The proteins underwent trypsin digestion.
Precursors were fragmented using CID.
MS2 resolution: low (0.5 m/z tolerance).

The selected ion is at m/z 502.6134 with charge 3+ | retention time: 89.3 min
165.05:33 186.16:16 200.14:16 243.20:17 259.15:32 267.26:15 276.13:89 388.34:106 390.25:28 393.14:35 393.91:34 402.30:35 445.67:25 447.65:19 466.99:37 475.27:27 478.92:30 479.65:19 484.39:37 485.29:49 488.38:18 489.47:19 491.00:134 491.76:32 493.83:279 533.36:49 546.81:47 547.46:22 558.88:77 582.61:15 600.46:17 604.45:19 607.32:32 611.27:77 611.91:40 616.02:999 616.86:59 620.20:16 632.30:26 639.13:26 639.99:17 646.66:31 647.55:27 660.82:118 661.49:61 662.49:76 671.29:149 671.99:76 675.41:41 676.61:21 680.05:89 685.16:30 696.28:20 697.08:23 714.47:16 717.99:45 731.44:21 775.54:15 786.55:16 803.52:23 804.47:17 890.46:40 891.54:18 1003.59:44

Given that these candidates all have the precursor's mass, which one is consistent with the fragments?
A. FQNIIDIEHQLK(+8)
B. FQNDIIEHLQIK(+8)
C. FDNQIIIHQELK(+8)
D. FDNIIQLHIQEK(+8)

It's A: FQNIIDIEHQLK(+8). Matched b and y ions: 16 for A, 11 for B, 8 for C and 9 for D.

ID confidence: almost certain
Peaks accounted for: 533.36 y4; 662.49 y5; 388.34 y6²⁺; 890.46 y7; 445.67 y7²⁺; 1003.59 y8; 558.88 y9²⁺; 616.02 y10²⁺; 680.05 y11²⁺; 276.13 b2; 390.25 b3; 731.44 b6; 485.29 b4-H2O; 475.27 a4; 671.29 y11-NH3²⁺ or y11-H2O²⁺; 891.54 y7 13C